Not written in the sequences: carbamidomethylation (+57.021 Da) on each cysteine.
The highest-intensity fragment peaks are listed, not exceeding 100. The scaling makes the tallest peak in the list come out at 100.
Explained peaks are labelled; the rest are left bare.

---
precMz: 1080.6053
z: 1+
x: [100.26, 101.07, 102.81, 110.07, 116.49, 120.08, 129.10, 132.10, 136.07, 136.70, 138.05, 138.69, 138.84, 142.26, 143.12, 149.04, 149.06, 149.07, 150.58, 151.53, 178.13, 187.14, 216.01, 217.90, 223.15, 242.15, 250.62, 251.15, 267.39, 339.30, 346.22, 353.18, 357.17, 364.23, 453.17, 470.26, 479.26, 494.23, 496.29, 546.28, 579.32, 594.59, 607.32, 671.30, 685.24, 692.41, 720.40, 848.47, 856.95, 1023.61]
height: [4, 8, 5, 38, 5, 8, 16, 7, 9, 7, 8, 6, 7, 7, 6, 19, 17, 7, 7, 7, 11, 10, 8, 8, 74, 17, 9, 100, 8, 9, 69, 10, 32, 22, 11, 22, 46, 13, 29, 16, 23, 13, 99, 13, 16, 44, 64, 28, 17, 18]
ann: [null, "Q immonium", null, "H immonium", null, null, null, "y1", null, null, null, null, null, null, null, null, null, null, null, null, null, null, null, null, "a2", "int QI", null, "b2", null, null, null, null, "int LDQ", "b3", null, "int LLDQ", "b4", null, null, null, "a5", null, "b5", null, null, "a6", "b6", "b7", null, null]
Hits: {"HLLDQIQTL": "99%"}
PTMs: none
Chemical formula: C48H81N13O15
Error: +0.5 ppm
Intensity explained: 59%
Bonds covered: 7 of 8
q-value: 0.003
Protein match: Girdin (CCDC88A, Q3V6T2)

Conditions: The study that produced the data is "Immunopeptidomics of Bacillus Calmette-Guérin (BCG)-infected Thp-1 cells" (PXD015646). Sample details: organism: Homo sapiens infected with Mycobacterium bovis BCG; strain: THP-1; material: macrophage-like cells (PMA-differentiated); treatment: infection with BCG-GFP; extract: HLA class I-bound peptides (W6/32 immunoprecipitation); fraction: pooled even HPLC fractions. Note that the peptides were measured with no protease digestion. MS/MS acquired on Orbitrap Fusion Lumos.